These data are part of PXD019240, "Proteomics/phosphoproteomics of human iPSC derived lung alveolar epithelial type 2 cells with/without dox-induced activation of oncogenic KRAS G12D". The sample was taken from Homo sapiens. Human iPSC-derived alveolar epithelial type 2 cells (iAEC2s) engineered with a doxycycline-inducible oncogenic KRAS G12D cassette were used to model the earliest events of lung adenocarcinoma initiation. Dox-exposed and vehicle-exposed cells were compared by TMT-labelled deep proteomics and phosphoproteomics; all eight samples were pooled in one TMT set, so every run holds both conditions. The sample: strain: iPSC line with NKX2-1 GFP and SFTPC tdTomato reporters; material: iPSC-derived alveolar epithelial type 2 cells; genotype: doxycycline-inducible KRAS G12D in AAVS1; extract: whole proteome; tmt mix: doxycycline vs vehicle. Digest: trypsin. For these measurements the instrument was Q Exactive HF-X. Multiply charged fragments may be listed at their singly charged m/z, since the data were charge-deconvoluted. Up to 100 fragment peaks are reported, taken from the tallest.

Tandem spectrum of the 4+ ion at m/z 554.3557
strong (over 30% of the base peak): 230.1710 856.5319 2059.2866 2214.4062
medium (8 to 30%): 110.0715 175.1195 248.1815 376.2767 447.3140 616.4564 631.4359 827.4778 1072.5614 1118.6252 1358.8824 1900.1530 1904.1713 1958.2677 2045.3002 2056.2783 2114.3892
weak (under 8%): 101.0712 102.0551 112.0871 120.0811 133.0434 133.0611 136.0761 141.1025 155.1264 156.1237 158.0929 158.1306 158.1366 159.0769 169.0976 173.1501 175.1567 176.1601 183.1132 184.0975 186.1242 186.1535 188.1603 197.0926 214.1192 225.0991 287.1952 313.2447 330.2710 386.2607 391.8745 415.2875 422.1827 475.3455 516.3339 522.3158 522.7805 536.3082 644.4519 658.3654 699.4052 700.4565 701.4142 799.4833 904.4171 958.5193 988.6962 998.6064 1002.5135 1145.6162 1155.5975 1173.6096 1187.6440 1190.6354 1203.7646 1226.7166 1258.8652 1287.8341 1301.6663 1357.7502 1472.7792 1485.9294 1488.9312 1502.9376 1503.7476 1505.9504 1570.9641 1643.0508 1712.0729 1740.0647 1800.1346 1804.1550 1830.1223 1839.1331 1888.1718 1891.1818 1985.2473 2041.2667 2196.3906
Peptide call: [+229.1629]-GK[+229.1629]PDAAK[+100.0160]K[+229.1629]GVVK[+229.1629], 90%
Calculated mass: 2213.3919 Da
Precursor error: +0.8 ppm
Explained intensity: 36%
Protein's organism: Homo sapiens
Order not shown by the fragments: P3-D4, G9-V10
Labelled peaks: y1 +K[+229.1629] (376.2767), y2 +V (475.3455), y4 +GV (631.4359), y5 +K[+229.1629] (988.6962), y7 +AK[+100.0160] (1287.8341), y8 +A (1358.8824), y10 +PD (1570.9641), b1 +[+229.1629]-G (287.1952), b2 +K[+229.1629] (644.4519), b4 +PD (856.5319), b6 +AA (998.6064), b7 +K[+100.0160] (1226.7166), b10 +K[+229.1629]GV (1740.0647), b11 +V (1839.1331), a2 (616.4564), a10 (1712.0729), parent (2214.4062), whole tag (230.1710)